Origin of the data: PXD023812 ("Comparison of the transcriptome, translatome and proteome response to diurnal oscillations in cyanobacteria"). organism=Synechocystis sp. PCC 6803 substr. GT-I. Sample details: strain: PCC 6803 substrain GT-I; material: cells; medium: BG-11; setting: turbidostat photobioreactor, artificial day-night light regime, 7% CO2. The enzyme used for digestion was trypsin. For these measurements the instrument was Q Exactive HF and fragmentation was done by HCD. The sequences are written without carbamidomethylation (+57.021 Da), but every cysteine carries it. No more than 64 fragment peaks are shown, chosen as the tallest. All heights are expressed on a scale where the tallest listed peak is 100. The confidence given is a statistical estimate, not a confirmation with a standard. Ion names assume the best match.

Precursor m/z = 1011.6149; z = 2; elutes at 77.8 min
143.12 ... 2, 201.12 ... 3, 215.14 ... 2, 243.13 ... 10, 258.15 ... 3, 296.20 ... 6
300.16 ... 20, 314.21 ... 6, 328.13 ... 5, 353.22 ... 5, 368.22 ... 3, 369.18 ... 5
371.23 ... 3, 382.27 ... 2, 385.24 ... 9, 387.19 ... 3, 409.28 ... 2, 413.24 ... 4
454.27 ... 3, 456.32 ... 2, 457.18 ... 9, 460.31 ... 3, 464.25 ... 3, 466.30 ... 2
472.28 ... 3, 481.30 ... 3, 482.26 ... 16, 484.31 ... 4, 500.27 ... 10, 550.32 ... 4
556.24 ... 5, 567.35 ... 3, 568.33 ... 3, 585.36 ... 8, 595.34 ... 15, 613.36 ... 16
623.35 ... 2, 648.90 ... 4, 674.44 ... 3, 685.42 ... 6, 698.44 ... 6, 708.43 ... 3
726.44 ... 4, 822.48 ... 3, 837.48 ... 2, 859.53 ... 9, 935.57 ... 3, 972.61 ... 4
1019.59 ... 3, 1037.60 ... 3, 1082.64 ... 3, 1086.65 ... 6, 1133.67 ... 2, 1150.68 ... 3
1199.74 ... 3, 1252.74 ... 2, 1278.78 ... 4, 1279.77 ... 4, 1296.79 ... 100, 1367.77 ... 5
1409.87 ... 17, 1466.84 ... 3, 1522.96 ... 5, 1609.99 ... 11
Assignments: 1296.79 (y(12)), 300.16 (b(3)), 1409.87 (y(13)), 613.36 (b(6)), 482.26 (b(5)-H2O), 595.34 (b(6)-H2O), 1609.99 (y(15)), 243.13 (b(2)), 500.27 (b(5)), 859.53 (y(8)), 385.24 (a(4)), 585.36 (a(6)), 1086.65 (y(10)), 296.20 (internal-ISL-H2O), 698.44 (a(7)), 314.21 (internal-ISL), 1522.96 (y(14)), 972.61 (y(9)), 726.44 (b(7)), 413.24 (b(4)), 648.90 (y(12)(2+)), 1279.77 (y(12)-NH3), 1278.78 (y(12)-H2O), 201.12 (internal-IS), 708.43 (b(7)-H2O), 371.23 (internal-GISL), 387.19 (internal-EGIS), 674.44 (y(6)), 460.31 (y(4)), 472.28 (a(5)), 1199.74 (y(11)), 258.15 (internal-GIS), 215.14 (a(2)), 623.35 (internal-PLNLGQ)
First choice: LEGISLLPLNLGQTLSLLK
Match confidence: secure
Modified residues: none
Theoretical neutral mass: 2021.2136 Da
Precursor error: +0.8 ppm
Matched intensity: 76%
Cleavages seen: 12 of 18
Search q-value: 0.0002
Protein match: Slr0740 protein (slr0740, P72684)
Location: 100-118
Order taken from the database: L1-E2, G12-Q13, T14-L15, S16-K19